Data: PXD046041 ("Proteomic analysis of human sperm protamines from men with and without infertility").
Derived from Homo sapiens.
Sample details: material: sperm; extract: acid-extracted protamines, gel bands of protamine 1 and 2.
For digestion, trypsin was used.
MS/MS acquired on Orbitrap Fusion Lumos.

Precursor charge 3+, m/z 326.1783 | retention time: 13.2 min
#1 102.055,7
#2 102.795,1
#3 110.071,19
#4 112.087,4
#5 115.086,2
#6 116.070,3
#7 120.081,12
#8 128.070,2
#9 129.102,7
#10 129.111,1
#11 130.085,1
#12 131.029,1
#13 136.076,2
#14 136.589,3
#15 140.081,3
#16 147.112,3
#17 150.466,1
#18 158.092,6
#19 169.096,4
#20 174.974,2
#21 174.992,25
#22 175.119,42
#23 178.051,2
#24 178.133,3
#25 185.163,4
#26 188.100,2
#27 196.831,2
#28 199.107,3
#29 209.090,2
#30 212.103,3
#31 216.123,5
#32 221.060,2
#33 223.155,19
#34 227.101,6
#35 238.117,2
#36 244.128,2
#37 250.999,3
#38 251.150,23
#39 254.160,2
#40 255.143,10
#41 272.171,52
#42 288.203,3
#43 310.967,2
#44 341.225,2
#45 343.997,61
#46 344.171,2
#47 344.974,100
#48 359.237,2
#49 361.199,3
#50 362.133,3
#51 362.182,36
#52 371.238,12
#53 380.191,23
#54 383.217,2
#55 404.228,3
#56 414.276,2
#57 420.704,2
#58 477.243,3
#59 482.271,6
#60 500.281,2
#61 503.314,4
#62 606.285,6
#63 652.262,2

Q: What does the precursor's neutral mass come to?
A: Taking the proton mass 1.00728 off the m/z and then multiplying by 3 gives 975.513 Da.

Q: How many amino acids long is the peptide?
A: A total of 8 residues.

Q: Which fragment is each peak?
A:
y1 175.119
y2 272.171
y2^2+ 136.589
y3 371.238
y4 500.281
b2 251.150
b3 380.191
b4 477.243
b5 606.285
y1-17 158.092
y2-18 254.160
y2-17 255.143
y4-18 482.271
b3-18 362.182
b6-18^2+ 344.171
a2 223.155
internal-EP-28 199.107
internal-EP-18 209.090
internal-EP 227.101
E immonium 102.055
H immonium 110.071
R-17 immonium 112.087

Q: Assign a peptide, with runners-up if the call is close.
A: HIEPEVPR
ID confidence: secure